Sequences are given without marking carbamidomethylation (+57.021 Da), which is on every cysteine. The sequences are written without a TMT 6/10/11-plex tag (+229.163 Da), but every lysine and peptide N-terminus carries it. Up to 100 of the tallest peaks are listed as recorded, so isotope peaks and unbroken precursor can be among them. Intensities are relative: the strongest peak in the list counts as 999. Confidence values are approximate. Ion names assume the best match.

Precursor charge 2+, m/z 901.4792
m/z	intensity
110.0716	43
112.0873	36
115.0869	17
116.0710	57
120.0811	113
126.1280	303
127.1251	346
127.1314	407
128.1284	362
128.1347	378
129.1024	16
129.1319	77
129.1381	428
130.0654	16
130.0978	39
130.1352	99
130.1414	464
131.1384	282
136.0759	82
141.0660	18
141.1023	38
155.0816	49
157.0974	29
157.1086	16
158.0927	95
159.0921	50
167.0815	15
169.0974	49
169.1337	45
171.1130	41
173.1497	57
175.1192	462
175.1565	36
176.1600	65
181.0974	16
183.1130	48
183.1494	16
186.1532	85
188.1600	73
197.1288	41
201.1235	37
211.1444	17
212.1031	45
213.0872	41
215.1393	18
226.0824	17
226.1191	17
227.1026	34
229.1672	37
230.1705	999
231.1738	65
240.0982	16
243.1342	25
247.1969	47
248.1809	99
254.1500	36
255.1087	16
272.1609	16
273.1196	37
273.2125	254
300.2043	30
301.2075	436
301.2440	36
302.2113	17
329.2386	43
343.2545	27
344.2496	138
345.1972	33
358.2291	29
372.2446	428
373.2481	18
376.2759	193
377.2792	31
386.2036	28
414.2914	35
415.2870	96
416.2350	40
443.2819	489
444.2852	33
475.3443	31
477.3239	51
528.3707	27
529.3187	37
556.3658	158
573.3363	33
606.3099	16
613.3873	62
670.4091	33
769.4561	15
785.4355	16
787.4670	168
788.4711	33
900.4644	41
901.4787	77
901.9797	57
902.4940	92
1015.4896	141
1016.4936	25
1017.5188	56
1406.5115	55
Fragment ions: [(175.1192, "y1 +R"), (573.3363, "y5"), (787.4670, "y7 +LT"), (1017.5188, "y9 +DD"), (301.2075, "b1 +A"), (372.2446, "b2 +A"), (443.2819, "b3 +A"), (556.3658, "b4 +L"), (613.3873, "b5 +G"), (670.4091, "b6 +G"), (785.4355, "b7 +D"), (1015.4896, "b9 +DD"), (157.1086, "y1-H2O"), (158.0927, "y1-NH3"), (273.1196, "y2-NH3"), (386.2036, "y3-NH3"), (769.4561, "y7-H2O"), (273.2125, "a1"), (344.2496, "a2"), (415.2870, "a3"), (528.3707, "a4"), (901.4787, "parent²⁺"), (171.1130, "int. LG"), (197.1288, "int. LT-H2O"), (215.1393, "int. LT"), (254.1500, "int. LTG-H2O"), (272.1609, "int. LTG"), (112.0873, "imm R-NH3"), (230.1705, "whole tag"), (126.1280, "reporter ion"), (127.1251, "reporter ion"), (127.1314, "reporter ion"), (128.1284, "reporter ion"), (128.1347, "reporter ion"), (129.1319, "reporter ion"), (129.1381, "reporter ion"), (130.1352, "reporter ion"), (130.1414, "reporter ion"), (131.1384, "reporter ion"), (231.1738, "whole tag iso1"), (302.2113, "b1 iso1"), (373.2481, "b2 iso1"), (444.2852, "b3 iso1"), (788.4711, "y7 iso1"), (901.9797, "parent²⁺ iso1"), (1016.4936, "b9 iso1")]
Top hit: AAALGGDDDLTGLLDR
Posterior probability: 0.99
Modifications: only the fixed ones
Calculated mass: 1800.9420 Da
Cleavages seen: 10 of 15
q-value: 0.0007
Order not fixed by the main ion series: L10-T11, G12-D15

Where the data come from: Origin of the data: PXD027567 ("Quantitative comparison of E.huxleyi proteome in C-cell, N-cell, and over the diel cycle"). Sampled organism(s): Emiliania huxleyi. The protease used was trypsin. Acquisition: HCD on Q Exactive HF.